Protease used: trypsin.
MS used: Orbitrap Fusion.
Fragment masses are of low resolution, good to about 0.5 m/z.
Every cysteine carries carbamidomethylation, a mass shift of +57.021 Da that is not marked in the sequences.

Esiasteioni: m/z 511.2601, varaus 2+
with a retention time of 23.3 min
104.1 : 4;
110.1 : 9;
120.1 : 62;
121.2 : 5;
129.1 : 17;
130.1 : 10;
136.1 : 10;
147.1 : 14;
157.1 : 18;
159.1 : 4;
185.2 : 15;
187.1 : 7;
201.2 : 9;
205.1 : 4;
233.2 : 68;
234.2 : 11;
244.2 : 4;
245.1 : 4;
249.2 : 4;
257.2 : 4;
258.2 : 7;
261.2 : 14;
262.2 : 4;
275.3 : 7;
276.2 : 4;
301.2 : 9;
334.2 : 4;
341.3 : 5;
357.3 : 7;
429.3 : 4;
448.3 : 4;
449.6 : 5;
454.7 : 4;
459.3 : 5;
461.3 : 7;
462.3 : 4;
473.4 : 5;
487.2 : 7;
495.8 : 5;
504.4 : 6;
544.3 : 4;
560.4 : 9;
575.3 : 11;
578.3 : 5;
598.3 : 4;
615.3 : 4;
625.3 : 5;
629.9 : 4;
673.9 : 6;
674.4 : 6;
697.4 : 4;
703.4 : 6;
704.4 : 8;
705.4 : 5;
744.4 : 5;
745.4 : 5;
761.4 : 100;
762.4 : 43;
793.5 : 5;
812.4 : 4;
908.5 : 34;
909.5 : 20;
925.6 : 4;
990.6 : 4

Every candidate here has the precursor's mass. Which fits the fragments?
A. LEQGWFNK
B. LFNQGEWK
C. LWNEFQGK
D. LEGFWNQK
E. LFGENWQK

E, LFGENWQK.

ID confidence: secure, 99%
Peak annotations: 120.1 = imm F, 129.1 = y1-H2O, 147.1 = y1, 159.1 = imm W, 233.2 = a2, 257.2 = y2-H2O, 258.2 = y2-NH3, 261.2 = b2, 275.3 = y2, 301.2 = b3-NH3, 429.3 = b4-H2O, 461.3 = y3, 544.3 = b5-NH3, 575.3 = y4, 704.4 = y5, 705.4 = y5 isotope, 744.4 = y6-NH3, 761.4 = y6, 762.4 = y6 isotope, 908.5 = y7, 909.5 = y7 isotope